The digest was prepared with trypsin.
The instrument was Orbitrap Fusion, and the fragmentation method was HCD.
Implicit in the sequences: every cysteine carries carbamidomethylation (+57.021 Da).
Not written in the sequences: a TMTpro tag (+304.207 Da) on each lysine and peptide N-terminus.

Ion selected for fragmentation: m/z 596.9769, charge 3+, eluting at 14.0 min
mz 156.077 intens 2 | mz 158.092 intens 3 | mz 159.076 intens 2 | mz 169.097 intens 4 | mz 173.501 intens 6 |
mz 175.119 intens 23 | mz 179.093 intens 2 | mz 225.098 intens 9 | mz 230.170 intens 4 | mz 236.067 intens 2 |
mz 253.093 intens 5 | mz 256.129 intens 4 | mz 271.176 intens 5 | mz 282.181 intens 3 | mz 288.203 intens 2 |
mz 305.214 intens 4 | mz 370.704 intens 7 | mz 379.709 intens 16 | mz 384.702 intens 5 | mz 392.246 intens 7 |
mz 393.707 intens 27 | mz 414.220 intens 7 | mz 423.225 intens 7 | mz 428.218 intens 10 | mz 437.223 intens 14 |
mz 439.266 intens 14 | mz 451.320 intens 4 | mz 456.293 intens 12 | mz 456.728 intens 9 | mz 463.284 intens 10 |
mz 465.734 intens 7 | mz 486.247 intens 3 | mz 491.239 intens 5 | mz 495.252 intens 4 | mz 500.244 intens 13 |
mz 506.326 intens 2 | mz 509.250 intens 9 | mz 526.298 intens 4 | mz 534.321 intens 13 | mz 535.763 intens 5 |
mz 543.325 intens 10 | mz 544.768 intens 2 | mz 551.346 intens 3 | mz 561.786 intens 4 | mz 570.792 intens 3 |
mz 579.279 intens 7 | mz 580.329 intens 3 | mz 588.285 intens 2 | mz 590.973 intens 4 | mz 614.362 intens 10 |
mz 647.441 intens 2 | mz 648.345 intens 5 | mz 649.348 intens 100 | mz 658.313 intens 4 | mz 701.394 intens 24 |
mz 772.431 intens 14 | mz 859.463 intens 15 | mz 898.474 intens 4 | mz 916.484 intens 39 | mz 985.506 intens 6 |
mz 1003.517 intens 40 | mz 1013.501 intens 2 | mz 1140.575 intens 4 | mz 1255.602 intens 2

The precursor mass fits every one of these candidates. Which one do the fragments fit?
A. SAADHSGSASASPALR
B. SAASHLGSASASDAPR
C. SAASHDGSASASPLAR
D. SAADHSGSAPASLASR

Answer: A, SAADHSGSASASPALR.

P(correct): 99%
Ions assigned: 175.119: y1; 288.203: y2; 456.293: y4; 543.325: y5; 614.362: y6; 701.394: y7; 772.431: y8; 859.463: y9; 916.484: y10; 1003.517: y11; 1140.575: y12; 570.792: y12 2+; 1255.602: y13; 392.246: b1; 463.284: b2; 534.321: b3; 649.348: b4; 393.707: b5 2+; 437.223: b6 2+; 465.734: b7 2+; 509.250: b8 2+; 544.768: b9 2+; 588.285: b10 2+; 158.092: y1-NH3; 271.176: y2-NH3; 439.266: y4-NH3; 526.298: y5-NH3; 898.474: y10-H2O; 985.506: y11-H2O; 561.786: y12-H2O 2+; 384.702: b5-H2O 2+; 428.218: b6-H2O 2+; 456.728: b7-H2O 2+; 500.244: b8-H2O 2+; 535.763: b9-H2O 2+; 579.279: b10-H2O 2+; 658.313: b12-H2O 2+; 506.326: a3; 590.973: p-H2O 3+; 159.076: internal SA; 169.097: internal PA; 225.098: internal HS; 253.093: internal DH; 256.129: internal ASP; 282.181: internal PAL; 305.214: cleaved tag